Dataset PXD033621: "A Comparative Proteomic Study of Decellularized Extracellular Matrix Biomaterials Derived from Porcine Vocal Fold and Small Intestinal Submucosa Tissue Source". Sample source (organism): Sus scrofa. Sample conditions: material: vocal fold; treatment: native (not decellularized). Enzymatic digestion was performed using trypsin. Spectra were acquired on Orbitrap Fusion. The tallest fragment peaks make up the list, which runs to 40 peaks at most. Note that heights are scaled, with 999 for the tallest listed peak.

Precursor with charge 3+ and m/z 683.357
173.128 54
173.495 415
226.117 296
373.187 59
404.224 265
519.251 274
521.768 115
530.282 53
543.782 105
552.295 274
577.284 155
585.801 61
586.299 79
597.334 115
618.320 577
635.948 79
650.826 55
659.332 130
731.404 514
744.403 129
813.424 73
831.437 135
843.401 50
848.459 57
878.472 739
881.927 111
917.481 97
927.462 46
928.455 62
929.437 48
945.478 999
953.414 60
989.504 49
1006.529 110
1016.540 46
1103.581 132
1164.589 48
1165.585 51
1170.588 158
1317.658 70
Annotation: 404.224 (y4), 519.251 (y5 +D), 618.320 (y6 +V), 731.404 (y7 +I), 878.472 (y8 +F), 1006.529 (y9 +Q), 1103.581 (y10 +P), 552.295 (y10 2+), 597.334 (b5), 744.403 (b6 +F), 831.437 (b7 +S), 945.478 (b8 +N), 521.768 (b9 2+ +P), 1170.588 (b10 +Q), 585.801 (b10 2+), 1317.658 (b11 +F), 659.332 (b11 2+), 989.504 (y9-NH3), 543.782 (y10-NH3 2+), 813.424 (b7-H2O), 927.462 (b8-H2O), 928.455 (b8-NH3), 577.284 (b10-NH3 2+), 917.481 (a8), 226.117 (int(PQ)), 373.187 (int(PQF)), 586.299 (b10 2+ isotope)
Match: RPTELFSNPQFIVDGATR (prob. 99%)
Modified residues: none
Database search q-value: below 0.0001
Order not fixed by the main ion series: R1-L5, G15-R18